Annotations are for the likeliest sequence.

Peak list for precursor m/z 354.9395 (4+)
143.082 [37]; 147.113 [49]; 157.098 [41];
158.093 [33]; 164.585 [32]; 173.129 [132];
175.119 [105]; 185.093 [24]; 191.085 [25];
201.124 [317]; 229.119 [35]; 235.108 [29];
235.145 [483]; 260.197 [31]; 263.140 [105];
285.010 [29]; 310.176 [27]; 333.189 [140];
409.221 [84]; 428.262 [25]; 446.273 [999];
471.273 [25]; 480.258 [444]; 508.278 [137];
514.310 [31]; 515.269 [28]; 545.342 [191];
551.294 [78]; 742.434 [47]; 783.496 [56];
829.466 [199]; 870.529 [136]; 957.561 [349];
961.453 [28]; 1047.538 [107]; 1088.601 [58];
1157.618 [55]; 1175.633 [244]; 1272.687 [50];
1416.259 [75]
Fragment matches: y1 = 147.113; y4 = 514.310; y6 = 783.496; y7 = 870.529; y8 = 957.561; y9 = 1088.601; y10-H2O = 1157.618; y10 = 1175.633; y11 = 1272.687
Ranking:
1) SGPSMSSLRPNRK 99%
Modified residues: none
Calculated monoisotopic mass: 1415.7303 Da
Error: -1.0 ppm
Cleavages seen: 8 of 12
Residues the ladder does not order: S1-G2, L8-R9, P10-R12

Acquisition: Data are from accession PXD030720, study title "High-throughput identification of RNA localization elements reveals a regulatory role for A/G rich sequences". The sample was sourced from Mus musculus. Desthiobiotinylated in vitro transcribed RNA probes on streptavidin beads incubated with differentiated CAD or N2a cell lysate; eluates TCA-precipitated, microwave-assisted trypsin digestion; nanoAcquity UPLC with Q Exactive, HCD; MaxQuant label-free. Sample conditions: material: RNA pull-down eluate from differentiated neuronal cell lysate; extract: desthiobiotinylated RNA affinity purification. Protein digestion was performed with trypsin. The instrument used was Q Exactive HF. Fragment peaks have been charge-reduced to 1+ wherever their charge could be determined.